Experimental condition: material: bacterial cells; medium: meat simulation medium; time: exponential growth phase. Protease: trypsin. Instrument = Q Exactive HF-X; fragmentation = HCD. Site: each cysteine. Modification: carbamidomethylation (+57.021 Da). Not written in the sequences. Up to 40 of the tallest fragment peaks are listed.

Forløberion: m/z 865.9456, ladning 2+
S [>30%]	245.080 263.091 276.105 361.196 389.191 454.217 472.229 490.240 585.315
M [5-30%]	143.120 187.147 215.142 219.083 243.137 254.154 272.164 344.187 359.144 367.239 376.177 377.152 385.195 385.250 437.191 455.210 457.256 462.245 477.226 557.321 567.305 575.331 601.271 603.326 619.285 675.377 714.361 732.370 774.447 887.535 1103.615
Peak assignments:
675.38 y6
774.45 y7
887.54 y8
1103.62 y10
Shortlist:
* EAQNNASEIVNEALTK - fairly high, 90%
Chemical formula: C71H119N21O29 | Calculated monoisotopic mass: 1729.8483 Da | Precursor mass error: +16.4 ppm | Backbone bonds with an ion: 4 of 15 | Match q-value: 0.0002 | Measured neutral mass: 1729.877 Da | Residues whose order the peaks leave open: E1-A6, S7-E8, N11-K16